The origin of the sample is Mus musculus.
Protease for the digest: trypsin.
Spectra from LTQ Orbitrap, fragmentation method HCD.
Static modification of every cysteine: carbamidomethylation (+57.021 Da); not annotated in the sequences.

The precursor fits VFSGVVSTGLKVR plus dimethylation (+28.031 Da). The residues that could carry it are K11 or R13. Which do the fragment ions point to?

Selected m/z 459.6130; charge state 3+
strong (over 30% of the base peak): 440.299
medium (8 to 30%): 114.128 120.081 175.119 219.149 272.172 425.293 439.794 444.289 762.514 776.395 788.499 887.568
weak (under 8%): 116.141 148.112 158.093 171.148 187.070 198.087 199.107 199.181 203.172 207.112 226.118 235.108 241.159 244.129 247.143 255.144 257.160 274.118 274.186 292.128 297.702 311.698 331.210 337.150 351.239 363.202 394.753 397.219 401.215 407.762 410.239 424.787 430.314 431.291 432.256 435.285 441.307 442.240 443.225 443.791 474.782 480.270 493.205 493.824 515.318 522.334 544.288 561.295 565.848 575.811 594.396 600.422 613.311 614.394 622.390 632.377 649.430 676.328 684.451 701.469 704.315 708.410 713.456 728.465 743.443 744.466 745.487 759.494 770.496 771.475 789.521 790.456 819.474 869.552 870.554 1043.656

When tested against y1 at 175.119 and y2 at 274.186, the placement at K11 holds and the placement at R13 does not. The location is K11: VFSGVVSTGLK[+28.0313]VR.

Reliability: high
Matched peaks:
- 120.08: immonium F
- 158.09: y1-17
- 175.12: y1
- 219.15: a2
- 226.12: int SGV-18
- 244.13: int SGV
- 247.14: b2
- 257.16: y2-17
- 274.12: int FSG-18
- 274.19: y2
- 292.13: int FSG
- 351.24: y6^2
- 394.75: y7^2
- 430.31: y3
- 435.29: y8-18^2
- 444.29: y8^2
- 493.82: y9^2
- 522.33: y10^2
- 565.85: y11^2
- 600.42: y5
- 684.45: y6-17
- 701.47: y6
- 770.50: y7-18
- 771.48: y7-17
- 788.50: y7
- 869.55: y8-18
- 870.55: y8-17
- 887.57: y8
- 1043.66: y10